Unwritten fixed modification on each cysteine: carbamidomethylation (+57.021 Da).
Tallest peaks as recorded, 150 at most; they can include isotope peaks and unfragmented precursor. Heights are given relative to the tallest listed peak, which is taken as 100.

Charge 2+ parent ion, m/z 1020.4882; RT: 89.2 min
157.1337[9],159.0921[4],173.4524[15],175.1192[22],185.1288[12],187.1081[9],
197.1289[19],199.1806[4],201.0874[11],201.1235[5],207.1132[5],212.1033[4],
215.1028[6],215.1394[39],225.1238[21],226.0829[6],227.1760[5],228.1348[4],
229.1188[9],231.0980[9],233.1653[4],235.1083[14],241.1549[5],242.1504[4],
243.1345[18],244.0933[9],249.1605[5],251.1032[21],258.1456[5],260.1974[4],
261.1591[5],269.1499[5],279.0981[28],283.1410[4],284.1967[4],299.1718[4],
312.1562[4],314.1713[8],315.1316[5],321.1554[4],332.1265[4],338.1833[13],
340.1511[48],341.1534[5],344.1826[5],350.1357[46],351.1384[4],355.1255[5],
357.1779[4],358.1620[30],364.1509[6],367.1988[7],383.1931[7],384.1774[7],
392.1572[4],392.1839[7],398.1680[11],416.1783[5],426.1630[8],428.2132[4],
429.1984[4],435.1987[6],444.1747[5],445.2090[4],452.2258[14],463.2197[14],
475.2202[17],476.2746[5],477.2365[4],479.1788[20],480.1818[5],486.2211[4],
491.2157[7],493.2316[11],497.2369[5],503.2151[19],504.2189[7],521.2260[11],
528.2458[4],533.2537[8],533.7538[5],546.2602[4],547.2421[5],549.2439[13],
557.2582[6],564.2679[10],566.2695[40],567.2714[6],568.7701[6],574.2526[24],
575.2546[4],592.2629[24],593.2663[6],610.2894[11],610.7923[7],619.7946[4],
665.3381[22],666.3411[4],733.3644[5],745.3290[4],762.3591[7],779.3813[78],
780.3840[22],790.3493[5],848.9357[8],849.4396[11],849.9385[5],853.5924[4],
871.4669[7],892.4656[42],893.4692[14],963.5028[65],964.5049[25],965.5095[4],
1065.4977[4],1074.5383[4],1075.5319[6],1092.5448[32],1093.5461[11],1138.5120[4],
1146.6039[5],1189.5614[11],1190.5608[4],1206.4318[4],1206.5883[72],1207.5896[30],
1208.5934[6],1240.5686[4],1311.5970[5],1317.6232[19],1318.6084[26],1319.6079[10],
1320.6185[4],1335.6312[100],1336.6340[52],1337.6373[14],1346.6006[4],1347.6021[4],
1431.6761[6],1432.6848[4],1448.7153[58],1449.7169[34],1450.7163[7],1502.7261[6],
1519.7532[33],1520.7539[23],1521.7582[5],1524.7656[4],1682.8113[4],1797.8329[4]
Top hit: EIDYAIENEAINVNNYR, near certain
Calculated mass: 2038.9596 Da | Bonds covered: 15 of 16 | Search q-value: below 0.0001 | Source protein: Radical SAM domain protein (HMPREF0397_0692, D5RBV7) | Location: 279-295 | Residues whose order the peaks leave open: E1-I2
Annotation: 157.13 [internal AI-CO]; 175.12 [y1]; 185.13 [internal AI]; 201.09 [internal EA]; 201.12 [internal ID-CO]; 207.11 [internal YA-CO]; 215.14 [a2]; 225.12 [b2-H2O]; 226.08 [internal EN-H2O]; 228.13 [internal IN]; 229.12 [internal ID]; 235.11 [internal YA]; 243.13 [b2]; 244.09 [internal EN]; 251.10 [internal DY-CO]; 279.10 [internal DY]; 299.17 [internal AIN]; 314.17 [internal AIE]; 315.13 [internal NEA]; 321.16 [y2-NH3]; 338.18 [y2]; 340.15 [b3-H2O]; 341.15 [b3-H2O isotope]; 350.14 [internal DYA]; 351.14 [internal DYA isotope]; 357.18 [internal IEN]; 358.16 [b3]; 392.16 [internal NNY]; 392.18 [internal IDY]; 428.21 [internal AIEN]; 435.20 [y3-NH3]; 444.17 [internal ENEA]; 452.23 [y3]; 463.22 [internal IDYA]; 477.24 [internal YAIE]; 486.22 [internal IENE]; 493.23 [a4]; 503.22 [b4-H2O]; 504.22 [b4-H2O isotope]; 521.23 [b4]; 549.24 [y4-NH3]; 564.27 [a5]; 566.27 [y4]; 567.27 [y4 isotope]; 574.25 [b5-H2O]; 575.25 [b5-H2O isotope]; 592.26 [b5]; 593.27 [b5 isotope]; 665.34 [y5]; 666.34 [y5 isotope]; 762.36 [y6-NH3]; 779.38 [y6]; 780.38 [y6 isotope]; 892.47 [y7]; 893.47 [y7 isotope]; 963.50 [y8]; 964.50 [y8 isotope]; 965.51 [y8 2nd isotope]; 1074.54 [y9-H2O]; 1092.54 [y9]; 1093.55 [y9 isotope]; 1189.56 [y10-NH3]; 1190.56 [y10-NH3 isotope]; 1206.59 [y10]; 1207.59 [y10 isotope]; 1208.59 [y10 2nd isotope]; 1317.62 [y11-H2O]; 1318.61 [y11-NH3]; 1319.61 [y11-NH3 isotope]; 1320.62 [y11-NH3 2nd isotope]; 1335.63 [y11]; 1336.63 [y11 isotope]; 1337.64 [y11 2nd isotope]; 1448.72 [y12]; 1449.72 [y12 isotope]; 1450.72 [y12 2nd isotope]; 1502.73 [y13-NH3]; 1519.75 [y13]; 1520.75 [y13 isotope]; 1521.76 [y13 2nd isotope]; 1682.81 [y14]; 1797.83 [y15]

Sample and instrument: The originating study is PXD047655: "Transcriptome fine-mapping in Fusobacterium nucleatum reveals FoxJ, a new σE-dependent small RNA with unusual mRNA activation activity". Biological source: Fusobacterium nucleatum subsp. nucleatum ATCC 23726. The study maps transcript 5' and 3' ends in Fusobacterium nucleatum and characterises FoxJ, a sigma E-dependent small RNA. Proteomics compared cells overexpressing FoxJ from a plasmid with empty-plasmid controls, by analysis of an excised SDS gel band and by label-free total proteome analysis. Recorded for this sample: strain: ATCC 23726; material: cells; genome: NZ_CP028109.1. enzyme=trypsin. Acquisition details: instrument Orbitrap Fusion, fragmentation HCD.